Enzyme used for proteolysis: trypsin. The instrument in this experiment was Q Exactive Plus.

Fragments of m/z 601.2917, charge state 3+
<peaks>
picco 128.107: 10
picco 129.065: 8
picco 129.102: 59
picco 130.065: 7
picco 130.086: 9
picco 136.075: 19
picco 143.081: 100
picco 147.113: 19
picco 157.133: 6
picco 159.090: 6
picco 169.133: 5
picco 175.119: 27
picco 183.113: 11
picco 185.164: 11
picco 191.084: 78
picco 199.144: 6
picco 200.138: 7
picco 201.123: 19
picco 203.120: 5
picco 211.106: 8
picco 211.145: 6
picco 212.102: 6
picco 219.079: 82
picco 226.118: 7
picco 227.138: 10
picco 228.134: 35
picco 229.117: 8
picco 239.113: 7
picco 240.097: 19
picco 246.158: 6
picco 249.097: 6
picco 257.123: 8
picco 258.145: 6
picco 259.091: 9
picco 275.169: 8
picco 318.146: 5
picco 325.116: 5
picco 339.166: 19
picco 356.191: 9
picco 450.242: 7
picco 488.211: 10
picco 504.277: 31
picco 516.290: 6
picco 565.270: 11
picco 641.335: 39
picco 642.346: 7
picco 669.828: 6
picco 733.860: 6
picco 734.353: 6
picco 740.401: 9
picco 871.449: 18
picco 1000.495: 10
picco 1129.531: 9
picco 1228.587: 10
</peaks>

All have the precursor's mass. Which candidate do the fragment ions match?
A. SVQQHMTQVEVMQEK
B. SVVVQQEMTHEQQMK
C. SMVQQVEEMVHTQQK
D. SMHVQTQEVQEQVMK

Selected: C, SMVQQVEEMVHTQQK. b and y ions that find a matching peak: 1 for A, 1 for B, 12 for C and 2 for D.

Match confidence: 0.99
What each peak is: b2 = 219.08; a2 = 191.08; y1-H2O = 129.10; y5 = 641.34; int. VQ = 228.13; y4 = 504.28; int. VE-CO = 201.12; y1 = 147.11; y7 = 871.45; y9^2 = 565.27; y10 = 1228.59; y8 = 1000.50; int. VQQ = 356.19; int. EE = 259.09; y1-NH3 = 130.09; y9 = 1129.53; y6 = 740.40; int. VE = 229.12; int. QQ = 257.12; int. VE-H2O = 211.11; y2 = 275.17; int. VQ-CO = 200.14; int. HT = 239.11; y12-NH3^2 = 734.35; y2-NH3 = 258.15; y11-H2O^2 = 669.83; y12-H2O^2 = 733.86; b3 = 318.15